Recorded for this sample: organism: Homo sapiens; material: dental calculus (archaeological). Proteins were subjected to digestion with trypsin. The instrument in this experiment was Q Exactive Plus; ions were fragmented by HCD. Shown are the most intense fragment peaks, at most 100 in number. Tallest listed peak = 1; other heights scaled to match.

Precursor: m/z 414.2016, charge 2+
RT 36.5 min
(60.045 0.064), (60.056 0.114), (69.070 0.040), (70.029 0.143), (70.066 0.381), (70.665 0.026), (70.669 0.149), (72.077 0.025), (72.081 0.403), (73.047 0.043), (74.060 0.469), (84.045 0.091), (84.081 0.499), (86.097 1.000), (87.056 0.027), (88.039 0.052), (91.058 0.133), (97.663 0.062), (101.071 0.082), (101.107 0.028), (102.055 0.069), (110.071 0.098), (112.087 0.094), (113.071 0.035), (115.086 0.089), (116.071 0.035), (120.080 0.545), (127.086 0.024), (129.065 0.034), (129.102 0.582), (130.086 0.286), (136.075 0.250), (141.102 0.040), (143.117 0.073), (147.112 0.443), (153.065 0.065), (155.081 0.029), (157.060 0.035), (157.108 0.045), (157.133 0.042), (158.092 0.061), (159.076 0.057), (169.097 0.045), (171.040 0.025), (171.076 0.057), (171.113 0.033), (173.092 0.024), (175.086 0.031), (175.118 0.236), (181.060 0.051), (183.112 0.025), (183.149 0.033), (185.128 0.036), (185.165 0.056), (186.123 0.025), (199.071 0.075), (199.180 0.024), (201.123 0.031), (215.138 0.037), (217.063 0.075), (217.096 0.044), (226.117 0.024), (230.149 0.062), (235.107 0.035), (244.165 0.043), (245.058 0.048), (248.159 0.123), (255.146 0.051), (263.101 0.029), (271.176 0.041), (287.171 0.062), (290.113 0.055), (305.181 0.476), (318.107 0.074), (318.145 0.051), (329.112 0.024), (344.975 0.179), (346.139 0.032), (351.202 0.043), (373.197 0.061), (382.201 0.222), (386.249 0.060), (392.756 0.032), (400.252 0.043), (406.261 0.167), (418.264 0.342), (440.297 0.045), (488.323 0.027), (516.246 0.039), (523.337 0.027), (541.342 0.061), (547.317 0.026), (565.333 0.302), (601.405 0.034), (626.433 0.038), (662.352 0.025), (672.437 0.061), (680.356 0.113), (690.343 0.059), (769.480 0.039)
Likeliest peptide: M[+15.9949]N[+0.9840]FIGTK, probability 0.99
Modifications: oxidation on M1 and deamidation on N2
Formula: C36H58N8O12S
Monoisotopic mass: 826.3895 Da
Backbone bonds with an ion: 6 of 6
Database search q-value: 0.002
Order not shown by the fragments: none
Labelled peaks: 147.112 (y1); 248.159 (y2); 305.181 (y3); 418.264 (y4); 565.333 (y5); 680.356 (y6); 129.102 (y1-H2O); 130.086 (y1-NH3); 230.149 (y2-H2O); 287.171 (y3-H2O); 400.252 (y4-H2O); 201.123 (y4-NH3 2+); 547.317 (y5-H2O); 662.352 (y6-H2O); 199.071 (b2-CH4SO); 245.058 (b2-H2O); 346.139 (b3-CH4SO); 516.246 (b5-CH4SO); 382.201 (precursor-CH4SO 2+); 74.060 (Imm-T); 84.081 (Imm-K-NH3); 86.097 (Imm-L/I); 101.107 (Imm-K); 120.080 (Imm-F)